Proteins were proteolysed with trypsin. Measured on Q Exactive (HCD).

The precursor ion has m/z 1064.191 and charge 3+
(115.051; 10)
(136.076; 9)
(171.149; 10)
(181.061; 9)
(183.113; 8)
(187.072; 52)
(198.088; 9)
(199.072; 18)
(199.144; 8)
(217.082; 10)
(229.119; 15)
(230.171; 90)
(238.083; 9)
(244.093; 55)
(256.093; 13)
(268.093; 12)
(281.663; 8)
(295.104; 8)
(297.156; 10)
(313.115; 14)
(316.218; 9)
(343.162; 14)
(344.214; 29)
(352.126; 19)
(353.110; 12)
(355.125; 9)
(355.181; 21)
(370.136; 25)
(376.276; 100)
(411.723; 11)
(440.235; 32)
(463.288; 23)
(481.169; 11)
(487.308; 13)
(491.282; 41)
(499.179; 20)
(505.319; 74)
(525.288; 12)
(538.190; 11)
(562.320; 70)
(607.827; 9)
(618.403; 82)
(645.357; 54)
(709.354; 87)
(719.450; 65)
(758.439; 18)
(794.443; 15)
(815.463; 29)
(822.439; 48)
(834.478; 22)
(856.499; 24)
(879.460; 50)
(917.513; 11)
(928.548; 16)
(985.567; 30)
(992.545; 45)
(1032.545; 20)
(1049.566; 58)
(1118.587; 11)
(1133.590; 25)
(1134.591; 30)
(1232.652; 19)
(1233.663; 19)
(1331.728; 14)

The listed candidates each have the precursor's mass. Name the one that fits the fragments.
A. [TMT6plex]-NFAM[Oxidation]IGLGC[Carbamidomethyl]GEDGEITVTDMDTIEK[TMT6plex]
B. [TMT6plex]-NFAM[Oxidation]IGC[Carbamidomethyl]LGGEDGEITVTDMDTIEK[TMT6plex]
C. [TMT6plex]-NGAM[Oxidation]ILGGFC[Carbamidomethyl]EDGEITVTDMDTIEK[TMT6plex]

Selected: A, [TMT6plex]-NFAM[Oxidation]IGLGC[Carbamidomethyl]GEDGEITVTDMDTIEK[TMT6plex].

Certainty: 0.99
Ions assigned: 376.28 (y1), 505.32 (y2), 618.40 (y3), 719.45 (y4), 834.48 (y5), 344.21 (b1), 491.28 (b2), 562.32 (b3), 709.35 (b4), 822.44 (b5), 879.46 (b6), 992.55 (b7), 1049.57 (b8), 487.31 (y2-18), 645.36 (b4-64), 758.44 (b5-64), 815.46 (b6-64), 928.55 (b7-64), 985.57 (b8-64), 1032.55 (b8-17), 316.22 (a1), 463.29 (a2), 794.44 (a5), 187.07 (int GE), 199.07 (int TD-18), 217.08 (int TD), 230.17 (intact tag)